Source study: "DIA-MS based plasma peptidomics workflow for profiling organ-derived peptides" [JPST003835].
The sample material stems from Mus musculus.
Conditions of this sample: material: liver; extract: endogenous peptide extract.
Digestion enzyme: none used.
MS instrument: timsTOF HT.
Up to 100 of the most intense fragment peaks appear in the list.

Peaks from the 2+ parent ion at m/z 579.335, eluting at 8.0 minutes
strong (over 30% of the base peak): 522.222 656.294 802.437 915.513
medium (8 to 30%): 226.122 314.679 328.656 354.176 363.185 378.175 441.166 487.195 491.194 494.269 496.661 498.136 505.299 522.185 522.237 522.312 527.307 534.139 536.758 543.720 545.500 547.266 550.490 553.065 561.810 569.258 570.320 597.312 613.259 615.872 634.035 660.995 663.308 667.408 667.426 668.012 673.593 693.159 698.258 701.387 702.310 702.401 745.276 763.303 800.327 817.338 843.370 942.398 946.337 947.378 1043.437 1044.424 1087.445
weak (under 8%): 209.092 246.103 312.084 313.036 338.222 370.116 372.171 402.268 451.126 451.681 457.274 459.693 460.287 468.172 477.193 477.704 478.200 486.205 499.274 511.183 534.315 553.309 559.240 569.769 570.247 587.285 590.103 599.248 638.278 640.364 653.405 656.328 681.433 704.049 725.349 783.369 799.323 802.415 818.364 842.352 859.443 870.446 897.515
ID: NKITPIQSKE [very strong]
Formula: C50H88N14O17; Intensity explained: 17%; Bonds covered: 6 of 9; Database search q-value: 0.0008; Source protein: Adenylate kinase 4, mitochondrial (Ak4, Q9WUR9); Protein positions: 212-221; Observed mass: 1156.655 Da; Residues whose order the peaks leave open: P5-I6, S8-E10
Peak identities: b2-NH3 226.122, b3-H2O 338.222, y3 363.185, b4 457.274, y9 2+ 522.312, parent-H2O 2+ 570.320, b6 667.408, y6 701.387, y7 802.437, y8-H2O 897.515, y8 915.513